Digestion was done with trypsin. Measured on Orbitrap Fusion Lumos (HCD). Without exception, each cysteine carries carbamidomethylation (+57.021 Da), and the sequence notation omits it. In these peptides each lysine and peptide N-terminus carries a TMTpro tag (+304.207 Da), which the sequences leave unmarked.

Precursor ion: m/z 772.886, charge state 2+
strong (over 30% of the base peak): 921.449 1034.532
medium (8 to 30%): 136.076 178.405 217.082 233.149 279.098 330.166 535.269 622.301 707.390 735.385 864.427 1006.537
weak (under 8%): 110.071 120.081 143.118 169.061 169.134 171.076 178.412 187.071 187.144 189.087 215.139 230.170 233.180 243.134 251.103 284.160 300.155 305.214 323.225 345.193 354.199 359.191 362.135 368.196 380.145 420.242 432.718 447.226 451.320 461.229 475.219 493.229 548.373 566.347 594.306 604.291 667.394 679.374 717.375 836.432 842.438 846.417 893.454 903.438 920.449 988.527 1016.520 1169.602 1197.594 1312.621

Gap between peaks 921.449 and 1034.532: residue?
The match is leucine or isoleucine (L/I): gap 113.083, residue mass 113.084.

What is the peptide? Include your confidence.
DDSIEGIYDTL - confident, 99%

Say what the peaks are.
b6 = 921.449 | b7 = 1034.532 | b4 = 735.385 | b3 = 622.301 | b5 = 864.427 | Y immonium = 136.076 | y2 = 233.149 | a7 = 1006.537 | int(YD) = 279.098 | int(DT) = 217.082 | b2 = 535.269 | a4 = 707.390 | y3-H2O = 330.166 | int(YDT) = 380.145 | y2-H2O = 215.139 | b9 = 1312.621 | b3-H2O = 604.291 | y4-H2O = 493.229 | int(DT-CO) = 189.087 | b1 = 420.242 | b4-H2O = 717.375 | b8 = 1197.594 | int(YD-CO) = 251.103 | b6-H2O = 903.438 | a5 = 836.432 | int(YDT-H2O) = 362.135 | int(EG) = 187.071 | whole tag = 305.214 | int(IE) = 243.134 | int(IEG) = 300.155 | a6 = 893.454 | a8 = 1169.602 | b7-H2O = 1016.520 | a3 = 594.306 | int(EG-H2O) = 169.061 | b5-H2O = 846.417

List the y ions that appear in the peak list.
y2.

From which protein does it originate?
Ribonucleoside-diphosphate reductase large subunit (RRM1, P23921), residues 225 to 235.

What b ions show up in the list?
b1, b2, b3, b4, b5, b6, b7, b8 and b9.

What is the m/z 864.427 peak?
It is b5 at m/z 864.427: the first 5 residues (DDSIE), charge 1+.